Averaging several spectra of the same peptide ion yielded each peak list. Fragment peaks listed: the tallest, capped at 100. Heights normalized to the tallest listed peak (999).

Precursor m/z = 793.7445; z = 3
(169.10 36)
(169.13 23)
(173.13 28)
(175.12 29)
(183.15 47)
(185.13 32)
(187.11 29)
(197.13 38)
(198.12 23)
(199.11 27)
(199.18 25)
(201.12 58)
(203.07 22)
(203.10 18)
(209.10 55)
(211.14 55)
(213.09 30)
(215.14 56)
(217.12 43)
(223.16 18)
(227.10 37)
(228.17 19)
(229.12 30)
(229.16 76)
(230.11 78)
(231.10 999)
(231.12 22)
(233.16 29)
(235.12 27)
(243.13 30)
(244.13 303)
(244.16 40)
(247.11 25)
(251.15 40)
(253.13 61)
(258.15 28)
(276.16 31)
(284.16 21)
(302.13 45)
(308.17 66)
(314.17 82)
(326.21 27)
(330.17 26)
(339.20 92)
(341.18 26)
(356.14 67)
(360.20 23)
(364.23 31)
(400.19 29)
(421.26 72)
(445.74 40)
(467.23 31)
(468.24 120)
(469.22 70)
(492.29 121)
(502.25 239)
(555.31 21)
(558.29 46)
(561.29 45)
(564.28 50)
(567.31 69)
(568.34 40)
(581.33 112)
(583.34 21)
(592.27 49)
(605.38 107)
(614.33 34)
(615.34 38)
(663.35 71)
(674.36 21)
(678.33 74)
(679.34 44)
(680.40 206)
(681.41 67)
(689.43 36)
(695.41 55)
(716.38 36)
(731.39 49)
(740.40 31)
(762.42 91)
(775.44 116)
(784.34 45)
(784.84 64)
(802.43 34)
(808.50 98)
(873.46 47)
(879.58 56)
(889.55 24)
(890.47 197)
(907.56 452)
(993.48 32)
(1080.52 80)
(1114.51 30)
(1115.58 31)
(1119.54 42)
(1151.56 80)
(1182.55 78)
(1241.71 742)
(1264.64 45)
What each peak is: 502.25 (y4) | 890.47 (b8) | 762.42 (b7) | 1080.52 (y9) | 1151.56 (y10) | 663.35 (b6) | 308.17 (y5^2+) | 211.14 (b2) | 564.28 (b5) | 873.46 (b8-NH3) | 183.15 (a2) | 558.29 (b10^2+) | 1264.64 (y11) | 445.74 (b8^2+) | 615.34 (y5) | 716.38 (y6) | 993.48 (y8) | 1115.58 (b10) | 276.16 (y2) | 258.15 (y2-H2O) | 203.10 (y3^2+)
Putative IDs: {"PLSHEVVQPQLASNYTLPEEK": 0.99}
Elemental formula: C106H167N27O35
Calculated monoisotopic mass: 2378.2118 Da
Stretches of unproven order: P1-L2, S3-E5, P9-Q10, N14-Y15, E20-K21

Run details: The sample was obtained from Escherichia coli. The fragmentation method was HCD.